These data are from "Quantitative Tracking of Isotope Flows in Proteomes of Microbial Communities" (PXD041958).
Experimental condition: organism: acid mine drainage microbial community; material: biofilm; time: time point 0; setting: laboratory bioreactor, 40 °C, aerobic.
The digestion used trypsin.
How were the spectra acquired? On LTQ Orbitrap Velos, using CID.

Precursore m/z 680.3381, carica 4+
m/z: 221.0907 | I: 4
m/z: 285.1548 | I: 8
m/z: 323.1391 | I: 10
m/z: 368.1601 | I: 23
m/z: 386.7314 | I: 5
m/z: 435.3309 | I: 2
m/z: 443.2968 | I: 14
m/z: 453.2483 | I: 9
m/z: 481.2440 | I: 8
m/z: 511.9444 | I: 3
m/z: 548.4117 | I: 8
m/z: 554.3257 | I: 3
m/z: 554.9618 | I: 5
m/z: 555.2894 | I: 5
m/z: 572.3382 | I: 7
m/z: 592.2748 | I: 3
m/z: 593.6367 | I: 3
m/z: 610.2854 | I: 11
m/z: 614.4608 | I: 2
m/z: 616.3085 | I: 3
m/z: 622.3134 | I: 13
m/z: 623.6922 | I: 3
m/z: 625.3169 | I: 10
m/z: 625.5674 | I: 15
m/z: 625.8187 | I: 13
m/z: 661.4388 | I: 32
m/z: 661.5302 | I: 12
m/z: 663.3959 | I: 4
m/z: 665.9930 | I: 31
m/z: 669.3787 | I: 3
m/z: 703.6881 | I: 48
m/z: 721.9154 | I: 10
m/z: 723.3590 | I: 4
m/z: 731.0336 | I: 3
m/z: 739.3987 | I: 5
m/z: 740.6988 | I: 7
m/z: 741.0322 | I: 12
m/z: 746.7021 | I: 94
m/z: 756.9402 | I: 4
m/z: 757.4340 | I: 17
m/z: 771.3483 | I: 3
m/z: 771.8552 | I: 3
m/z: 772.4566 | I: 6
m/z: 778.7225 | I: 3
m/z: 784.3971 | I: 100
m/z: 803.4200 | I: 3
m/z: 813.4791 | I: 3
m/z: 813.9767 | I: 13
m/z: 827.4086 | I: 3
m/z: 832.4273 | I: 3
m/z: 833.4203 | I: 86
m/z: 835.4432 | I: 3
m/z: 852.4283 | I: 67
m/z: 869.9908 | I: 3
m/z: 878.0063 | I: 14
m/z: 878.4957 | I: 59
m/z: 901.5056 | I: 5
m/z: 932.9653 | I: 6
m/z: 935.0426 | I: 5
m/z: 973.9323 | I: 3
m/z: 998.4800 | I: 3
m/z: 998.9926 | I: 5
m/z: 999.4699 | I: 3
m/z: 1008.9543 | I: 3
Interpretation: YGFLEIMSDEAREYLESLEPAKK
P(correct): 0.99
Calculated mass: 2717.3258 Da | Bonds covered: 14 of 22 | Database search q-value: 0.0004 | Precursor neutral mass: 2717.323 Da | Residues whose order the peaks leave open: S8-D9, A11-E13, Y14-L15, S17-L18, P20-K23
Annotation:
221.09 b2
368.16 b3
386.73 y7^2
443.30 y4
453.25 a4
481.24 b4
511.94 y13^3
554.33 y5-H2O
554.96 y14^3
572.34 y5
592.27 b5-H2O
610.29 b5
622.31 y16^3
625.32 y21^4
625.57 y21^4 M+1
625.82 y21^4 M+2
665.99 y17^3
703.69 y18^3
746.70 y19^3
771.35 b13^2
771.86 b13^2 M+1
772.46 y7
784.40 y20^3
833.42 y21^3
852.43 y22^3
901.51 y8
932.97 y16^2
998.48 y17^2
1008.95 b17-NH3^2